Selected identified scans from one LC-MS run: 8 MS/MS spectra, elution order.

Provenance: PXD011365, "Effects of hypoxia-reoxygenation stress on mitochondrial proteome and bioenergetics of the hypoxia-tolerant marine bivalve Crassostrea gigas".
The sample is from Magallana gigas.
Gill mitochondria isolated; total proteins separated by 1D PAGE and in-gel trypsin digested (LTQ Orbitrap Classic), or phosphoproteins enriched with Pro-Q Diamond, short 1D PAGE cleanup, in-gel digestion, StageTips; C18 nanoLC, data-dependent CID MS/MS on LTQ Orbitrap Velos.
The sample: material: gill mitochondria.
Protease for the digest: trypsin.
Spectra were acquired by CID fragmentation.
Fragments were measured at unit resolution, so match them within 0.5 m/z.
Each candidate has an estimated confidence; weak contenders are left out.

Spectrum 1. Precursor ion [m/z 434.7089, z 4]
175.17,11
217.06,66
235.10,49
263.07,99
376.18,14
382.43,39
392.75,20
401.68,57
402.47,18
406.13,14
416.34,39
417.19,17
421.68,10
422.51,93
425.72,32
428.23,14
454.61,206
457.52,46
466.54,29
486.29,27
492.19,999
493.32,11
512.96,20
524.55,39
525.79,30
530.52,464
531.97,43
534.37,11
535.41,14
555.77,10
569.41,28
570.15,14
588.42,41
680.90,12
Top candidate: FDIGKLMEMHGEGGSK (confidence 99%)
Peak labels:
175.17,11 = unassigned
217.06,66 = unassigned
235.10,49 = a2
263.07,99 = b2
376.18,14 = unassigned
382.43,39 = unassigned
392.75,20 = unassigned
401.68,57 = unassigned
402.47,18 = unassigned
406.13,14 = unassigned
416.34,39 = unassigned
417.19,17 = unassigned
421.68,10 = unassigned
422.51,93 = unassigned
425.72,32 = unassigned
428.23,14 = unassigned
454.61,206 = y13 3+
457.52,46 = unassigned
466.54,29 = y9 2+
486.29,27 = unassigned
492.19,999 = y14 3+
493.32,11 = unassigned
512.96,20 = unassigned
524.55,39 = unassigned
525.79,30 = unassigned
530.52,464 = y15 3+
531.97,43 = y10 2+
534.37,11 = unassigned
535.41,14 = unassigned
555.77,10 = unassigned
569.41,28 = unassigned
570.15,14 = unassigned
588.42,41 = y11 2+
680.90,12 = unassigned

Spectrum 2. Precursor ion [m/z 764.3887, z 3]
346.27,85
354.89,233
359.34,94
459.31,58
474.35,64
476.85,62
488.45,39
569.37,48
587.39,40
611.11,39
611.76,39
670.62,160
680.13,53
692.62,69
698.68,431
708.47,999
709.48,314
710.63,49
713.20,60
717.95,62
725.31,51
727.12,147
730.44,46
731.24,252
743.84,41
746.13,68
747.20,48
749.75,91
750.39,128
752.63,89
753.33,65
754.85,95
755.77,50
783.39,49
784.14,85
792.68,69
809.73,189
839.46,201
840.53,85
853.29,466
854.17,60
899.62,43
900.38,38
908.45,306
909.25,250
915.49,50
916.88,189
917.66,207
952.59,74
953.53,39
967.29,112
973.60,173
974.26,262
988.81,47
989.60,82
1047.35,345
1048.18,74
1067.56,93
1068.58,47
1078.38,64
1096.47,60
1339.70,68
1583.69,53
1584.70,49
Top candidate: TPFLQSGTTYKDLMPHDLAR (confidence 99%)
Peak labels:
346.27,85 = b3
354.89,233 = y6 2+
359.34,94 = y3
459.31,58 = b4
474.35,64 = y4
476.85,62 = y8 2+
488.45,39 = unassigned
569.37,48 = b5-H2O
587.39,40 = b5
611.11,39 = unassigned
611.76,39 = unassigned
670.62,160 = b12 2+
680.13,53 = y11 2+
692.62,69 = unassigned
698.68,431 = y18 3+
708.47,999 = y6
709.48,314 = y6 isotope
710.63,49 = unassigned
713.20,60 = unassigned
717.95,62 = b13-H2O 2+
725.31,51 = unassigned
727.12,147 = b13 2+
730.44,46 = y12 2+
731.24,252 = unassigned
743.84,41 = unassigned
746.13,68 = unassigned
747.20,48 = unassigned
749.75,91 = unassigned
750.39,128 = unassigned
752.63,89 = unassigned
753.33,65 = unassigned
754.85,95 = unassigned
755.77,50 = unassigned
783.39,49 = unassigned
784.14,85 = unassigned
792.68,69 = b14 2+
809.73,189 = y14 2+
839.46,201 = y7
840.53,85 = y7 isotope
853.29,466 = y15 2+
854.17,60 = unassigned
899.62,43 = unassigned
900.38,38 = unassigned
908.45,306 = unassigned
909.25,250 = unassigned
915.49,50 = b9-H2O
916.88,189 = y16 2+
917.66,207 = unassigned
952.59,74 = y8
953.53,39 = y8 isotope
967.29,112 = b17 2+
973.60,173 = y17 2+
974.26,262 = unassigned
988.81,47 = unassigned
989.60,82 = unassigned
1047.35,345 = y18 2+
1048.18,74 = unassigned
1067.56,93 = y9
1068.58,47 = y9 isotope
1078.38,64 = unassigned
1096.47,60 = b10
1339.70,68 = b12
1583.69,53 = b14
1584.70,49 = b14 isotope

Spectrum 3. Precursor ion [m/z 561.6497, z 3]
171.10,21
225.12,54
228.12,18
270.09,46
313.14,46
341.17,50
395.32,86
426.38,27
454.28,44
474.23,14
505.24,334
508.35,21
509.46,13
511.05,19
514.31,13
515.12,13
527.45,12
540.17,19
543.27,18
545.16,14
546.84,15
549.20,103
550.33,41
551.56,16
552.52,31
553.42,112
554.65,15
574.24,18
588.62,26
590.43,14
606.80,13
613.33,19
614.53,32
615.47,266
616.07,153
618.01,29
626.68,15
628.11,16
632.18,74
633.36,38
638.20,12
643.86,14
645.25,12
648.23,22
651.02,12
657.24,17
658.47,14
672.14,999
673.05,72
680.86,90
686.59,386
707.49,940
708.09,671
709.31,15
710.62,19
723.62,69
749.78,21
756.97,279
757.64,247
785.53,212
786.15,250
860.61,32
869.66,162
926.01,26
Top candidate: LGVAIDPNEADKLLSK (confidence 90%)
Peak labels:
171.10,21 = b2
225.12,54 = unassigned
228.12,18 = unassigned
270.09,46 = b3
313.14,46 = a4
341.17,50 = b4
395.32,86 = unassigned
426.38,27 = unassigned
454.28,44 = b5
474.23,14 = unassigned
505.24,334 = y14 3+
508.35,21 = unassigned
509.46,13 = unassigned
511.05,19 = unassigned
514.31,13 = unassigned
515.12,13 = unassigned
527.45,12 = unassigned
540.17,19 = unassigned
543.27,18 = unassigned
545.16,14 = unassigned
546.84,15 = unassigned
549.20,103 = y10-H2O 2+ or y10-NH3 2+
550.33,41 = unassigned
551.56,16 = unassigned
552.52,31 = unassigned
553.42,112 = unassigned
554.65,15 = unassigned
574.24,18 = unassigned
588.62,26 = unassigned
590.43,14 = unassigned
606.80,13 = unassigned
613.33,19 = unassigned
614.53,32 = unassigned
615.47,266 = y11 2+
616.07,153 = unassigned
618.01,29 = unassigned
626.68,15 = unassigned
628.11,16 = unassigned
632.18,74 = unassigned
633.36,38 = unassigned
638.20,12 = unassigned
643.86,14 = unassigned
645.25,12 = unassigned
648.23,22 = unassigned
651.02,12 = unassigned
657.24,17 = unassigned
658.47,14 = unassigned
672.14,999 = y12 2+
673.05,72 = unassigned
680.86,90 = unassigned
686.59,386 = unassigned
707.49,940 = y13 2+
708.09,671 = unassigned
709.31,15 = unassigned
710.62,19 = unassigned
723.62,69 = unassigned
749.78,21 = unassigned
756.97,279 = y14 2+
757.64,247 = unassigned
785.53,212 = y15 2+
786.15,250 = unassigned
860.61,32 = unassigned
869.66,162 = unassigned
926.01,26 = unassigned

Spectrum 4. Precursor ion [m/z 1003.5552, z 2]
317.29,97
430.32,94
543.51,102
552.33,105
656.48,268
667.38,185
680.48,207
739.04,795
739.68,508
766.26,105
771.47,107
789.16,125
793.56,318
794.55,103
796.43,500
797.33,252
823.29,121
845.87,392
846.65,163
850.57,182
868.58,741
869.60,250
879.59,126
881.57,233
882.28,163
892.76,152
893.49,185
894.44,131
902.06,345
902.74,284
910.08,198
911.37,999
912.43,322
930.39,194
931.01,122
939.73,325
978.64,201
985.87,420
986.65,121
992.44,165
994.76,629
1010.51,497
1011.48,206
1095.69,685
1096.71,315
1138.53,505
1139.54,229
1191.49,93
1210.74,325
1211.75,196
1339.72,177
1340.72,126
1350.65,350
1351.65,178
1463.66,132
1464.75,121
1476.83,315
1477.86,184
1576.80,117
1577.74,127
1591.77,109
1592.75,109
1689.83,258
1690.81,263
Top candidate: MLAVDHEDVKPDILILGK (confidence 99%)
Peak labels:
317.29,97 = y3
430.32,94 = y4
543.51,102 = y5
552.33,105 = unassigned
656.48,268 = y6
667.38,185 = b6
680.48,207 = unassigned
739.04,795 = y13 2+
739.68,508 = unassigned
766.26,105 = unassigned
771.47,107 = y7
789.16,125 = unassigned
793.56,318 = unassigned
794.55,103 = unassigned
796.43,500 = b7 or y14 2+
797.33,252 = unassigned
823.29,121 = unassigned
845.87,392 = unassigned
846.65,163 = unassigned
850.57,182 = y8-H2O
868.58,741 = y8
869.60,250 = y8 isotope
879.59,126 = unassigned
881.57,233 = y16 2+
882.28,163 = unassigned
892.76,152 = unassigned
893.49,185 = unassigned
894.44,131 = unassigned
902.06,345 = b16 2+
902.74,284 = unassigned
910.08,198 = unassigned
911.37,999 = b8
912.43,322 = b8 isotope
930.39,194 = unassigned
931.01,122 = unassigned
939.73,325 = unassigned
978.64,201 = y9-H2O
985.87,420 = unassigned
986.65,121 = unassigned
992.44,165 = b9-H2O
994.76,629 = precursor-H2O 2+
1010.51,497 = b9
1011.48,206 = b9 isotope
1095.69,685 = y10
1096.71,315 = y10 isotope
1138.53,505 = b10
1139.54,229 = b10 isotope
1191.49,93 = unassigned
1210.74,325 = y11
1211.75,196 = y11 isotope
1339.72,177 = y12
1340.72,126 = y12 isotope
1350.65,350 = b12
1351.65,178 = b12 isotope
1463.66,132 = b13
1464.75,121 = b13 isotope
1476.83,315 = y13
1477.86,184 = y13 isotope
1576.80,117 = b14
1577.74,127 = b14 isotope
1591.77,109 = y14
1592.75,109 = y14 isotope
1689.83,258 = b15
1690.81,263 = b15 isotope

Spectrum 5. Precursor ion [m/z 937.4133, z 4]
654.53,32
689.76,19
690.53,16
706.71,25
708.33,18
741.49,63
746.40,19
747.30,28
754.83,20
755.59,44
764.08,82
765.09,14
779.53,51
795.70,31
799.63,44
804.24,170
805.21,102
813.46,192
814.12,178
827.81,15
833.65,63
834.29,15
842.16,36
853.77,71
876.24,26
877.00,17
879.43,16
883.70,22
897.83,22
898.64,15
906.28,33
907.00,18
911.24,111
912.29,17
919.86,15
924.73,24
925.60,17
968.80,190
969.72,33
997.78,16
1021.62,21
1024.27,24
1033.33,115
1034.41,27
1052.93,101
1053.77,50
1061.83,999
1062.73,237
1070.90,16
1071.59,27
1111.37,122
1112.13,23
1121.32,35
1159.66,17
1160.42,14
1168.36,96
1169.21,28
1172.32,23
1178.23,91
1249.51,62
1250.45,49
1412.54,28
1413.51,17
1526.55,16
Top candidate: SEGDFDHWFGAYNVGEDDVNNASPEEAEAYRKK (confidence 90%)
Peak labels:
654.53,32 = unassigned
689.76,19 = unassigned
690.53,16 = unassigned
706.71,25 = b12 2+
708.33,18 = unassigned
741.49,63 = unassigned
746.40,19 = unassigned
747.30,28 = unassigned
754.83,20 = unassigned
755.59,44 = unassigned
764.08,82 = b13 2+
765.09,14 = unassigned
779.53,51 = unassigned
795.70,31 = unassigned
799.63,44 = unassigned
804.24,170 = y14 2+ or b14-H2O 2+
805.21,102 = unassigned
813.46,192 = b14 2+
814.12,178 = unassigned
827.81,15 = unassigned
833.65,63 = unassigned
834.29,15 = unassigned
842.16,36 = unassigned
853.77,71 = unassigned
876.24,26 = unassigned
877.00,17 = unassigned
879.43,16 = unassigned
883.70,22 = unassigned
897.83,22 = unassigned
898.64,15 = unassigned
906.28,33 = b16 2+
907.00,18 = unassigned
911.24,111 = y16 2+
912.29,17 = unassigned
919.86,15 = unassigned
924.73,24 = unassigned
925.60,17 = unassigned
968.80,190 = y17 2+
969.72,33 = unassigned
997.78,16 = unassigned
1021.62,21 = unassigned
1024.27,24 = unassigned
1033.33,115 = y18 2+
1034.41,27 = unassigned
1052.93,101 = y19-NH3 2+ or y19-H2O 2+
1053.77,50 = unassigned
1061.83,999 = y19 2+ or b19-H2O 2+
1062.73,237 = unassigned
1070.90,16 = unassigned
1071.59,27 = unassigned
1111.37,122 = y20 2+
1112.13,23 = unassigned
1121.32,35 = b9
1159.66,17 = unassigned
1160.42,14 = unassigned
1168.36,96 = y21 2+
1169.21,28 = unassigned
1172.32,23 = unassigned
1178.23,91 = b10
1249.51,62 = unassigned
1250.45,49 = unassigned
1412.54,28 = b12
1413.51,17 = b12 isotope
1526.55,16 = unassigned

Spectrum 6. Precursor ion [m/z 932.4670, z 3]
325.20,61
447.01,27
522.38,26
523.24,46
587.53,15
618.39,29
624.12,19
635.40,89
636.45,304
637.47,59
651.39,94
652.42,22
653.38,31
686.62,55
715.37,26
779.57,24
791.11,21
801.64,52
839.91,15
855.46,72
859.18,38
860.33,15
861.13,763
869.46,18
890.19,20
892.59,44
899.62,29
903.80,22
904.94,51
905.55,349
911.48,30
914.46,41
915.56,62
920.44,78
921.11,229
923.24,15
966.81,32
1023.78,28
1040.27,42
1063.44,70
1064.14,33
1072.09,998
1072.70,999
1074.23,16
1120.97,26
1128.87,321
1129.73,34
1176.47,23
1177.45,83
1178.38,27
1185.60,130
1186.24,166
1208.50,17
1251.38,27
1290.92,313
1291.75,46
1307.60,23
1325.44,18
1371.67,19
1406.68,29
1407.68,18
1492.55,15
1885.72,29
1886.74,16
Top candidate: QSPINLPNSQDMVYNSDLKPFM(+15.99)LK (confidence 99%)
Peak labels:
325.20,61 = unassigned
447.01,27 = y7 2+
522.38,26 = b5-H2O
523.24,46 = b5-NH3
587.53,15 = unassigned
618.39,29 = unassigned
624.12,19 = unassigned
635.40,89 = b6-H2O
636.45,304 = b6-NH3
637.47,59 = b6-NH3 isotope
651.39,94 = y5
652.42,22 = y5 isotope
653.38,31 = b6
686.62,55 = y11 2+
715.37,26 = unassigned
779.57,24 = y6
791.11,21 = unassigned
801.64,52 = y13 2+
839.91,15 = unassigned
855.46,72 = unassigned
859.18,38 = y14 2+
860.33,15 = unassigned
861.13,763 = y22 3+
869.46,18 = unassigned
890.19,20 = unassigned
892.59,44 = y7
899.62,29 = unassigned
903.80,22 = unassigned
904.94,51 = unassigned
905.55,349 = unassigned
911.48,30 = unassigned
914.46,41 = unassigned
915.56,62 = unassigned
920.44,78 = unassigned
921.11,229 = unassigned
923.24,15 = unassigned
966.81,32 = y16 2+
1023.78,28 = y17 2+
1040.27,42 = unassigned
1063.44,70 = unassigned
1064.14,33 = unassigned
1072.09,998 = y18 2+
1072.70,999 = unassigned
1074.23,16 = unassigned
1120.97,26 = unassigned
1128.87,321 = y19 2+
1129.73,34 = unassigned
1176.47,23 = unassigned
1177.45,83 = b11-NH3
1178.38,27 = b11-NH3 isotope
1185.60,130 = y20 2+
1186.24,166 = unassigned
1208.50,17 = unassigned
1251.38,27 = unassigned
1290.92,313 = y22 2+
1291.75,46 = unassigned
1307.60,23 = b12-H2O
1325.44,18 = unassigned
1371.67,19 = y11
1406.68,29 = b13-H2O
1407.68,18 = unassigned
1492.55,15 = unassigned
1885.72,29 = unassigned
1886.74,16 = unassigned

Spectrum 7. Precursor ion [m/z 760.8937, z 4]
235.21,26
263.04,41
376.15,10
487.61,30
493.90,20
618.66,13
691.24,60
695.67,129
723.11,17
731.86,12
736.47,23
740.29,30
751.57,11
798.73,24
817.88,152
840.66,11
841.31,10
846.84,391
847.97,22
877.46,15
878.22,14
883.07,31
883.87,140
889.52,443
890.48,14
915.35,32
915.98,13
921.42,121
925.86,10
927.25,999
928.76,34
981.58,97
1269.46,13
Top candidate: VYLQSGNLMLNITDKDFDSNLENLKR (confidence 90%)
Peak labels:
235.21,26 = a2
263.04,41 = b2
376.15,10 = unassigned
487.61,30 = y8 2+
493.90,20 = unassigned
618.66,13 = unassigned
691.24,60 = unassigned
695.67,129 = unassigned
723.11,17 = unassigned
731.86,12 = unassigned
736.47,23 = unassigned
740.29,30 = y12 2+
751.57,11 = unassigned
798.73,24 = y20 3+
817.88,152 = y21 3+
840.66,11 = unassigned
841.31,10 = unassigned
846.84,391 = y22 3+
847.97,22 = unassigned
877.46,15 = unassigned
878.22,14 = unassigned
883.07,31 = unassigned
883.87,140 = unassigned
889.52,443 = y23 3+
890.48,14 = unassigned
915.35,32 = unassigned
915.98,13 = unassigned
921.42,121 = unassigned
925.86,10 = unassigned
927.25,999 = y24 3+
928.76,34 = unassigned
981.58,97 = y25 3+
1269.46,13 = unassigned

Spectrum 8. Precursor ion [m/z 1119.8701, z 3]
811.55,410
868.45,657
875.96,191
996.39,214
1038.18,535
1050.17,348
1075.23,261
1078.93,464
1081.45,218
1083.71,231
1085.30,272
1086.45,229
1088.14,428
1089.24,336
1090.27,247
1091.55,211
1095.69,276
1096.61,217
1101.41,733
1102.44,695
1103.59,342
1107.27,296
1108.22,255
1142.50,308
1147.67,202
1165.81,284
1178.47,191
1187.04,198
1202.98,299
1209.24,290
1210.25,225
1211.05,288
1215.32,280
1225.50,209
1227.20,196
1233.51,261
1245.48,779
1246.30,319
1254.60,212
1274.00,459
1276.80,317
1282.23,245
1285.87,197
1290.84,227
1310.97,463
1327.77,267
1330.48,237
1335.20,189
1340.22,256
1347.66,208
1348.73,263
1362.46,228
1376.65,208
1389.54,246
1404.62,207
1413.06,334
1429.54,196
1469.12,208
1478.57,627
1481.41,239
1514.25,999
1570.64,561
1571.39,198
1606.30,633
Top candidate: MDMAISALFDGDLSKAEDVFYGLGFMMALAK (confidence 90%)
Peak labels:
811.55,410 = y7
868.45,657 = y8
875.96,191 = unassigned
996.39,214 = unassigned
1038.18,535 = y29 3+
1050.17,348 = unassigned
1075.23,261 = unassigned
1078.93,464 = b20 2+
1081.45,218 = unassigned
1083.71,231 = unassigned
1085.30,272 = unassigned
1086.45,229 = unassigned
1088.14,428 = unassigned
1089.24,336 = unassigned
1090.27,247 = unassigned
1091.55,211 = unassigned
1095.69,276 = unassigned
1096.61,217 = unassigned
1101.41,733 = unassigned
1102.44,695 = unassigned
1103.59,342 = unassigned
1107.27,296 = unassigned
1108.22,255 = unassigned
1142.50,308 = unassigned
1147.67,202 = unassigned
1165.81,284 = unassigned
1178.47,191 = unassigned
1187.04,198 = unassigned
1202.98,299 = unassigned
1209.24,290 = unassigned
1210.25,225 = unassigned
1211.05,288 = unassigned
1215.32,280 = unassigned
1225.50,209 = unassigned
1227.20,196 = unassigned
1233.51,261 = unassigned
1245.48,779 = b23 2+
1246.30,319 = unassigned
1254.60,212 = unassigned
1274.00,459 = b24 2+
1276.80,317 = unassigned
1282.23,245 = unassigned
1285.87,197 = unassigned
1290.84,227 = unassigned
1310.97,463 = unassigned
1327.77,267 = unassigned
1330.48,237 = unassigned
1335.20,189 = unassigned
1340.22,256 = unassigned
1347.66,208 = b25 2+
1348.73,263 = y12
1362.46,228 = unassigned
1376.65,208 = unassigned
1389.54,246 = unassigned
1404.62,207 = unassigned
1413.06,334 = b26 2+
1429.54,196 = unassigned
1469.12,208 = unassigned
1478.57,627 = b27 2+
1481.41,239 = unassigned
1514.25,999 = b28 2+
1570.64,561 = b29 2+
1571.39,198 = unassigned
1606.30,633 = b30 2+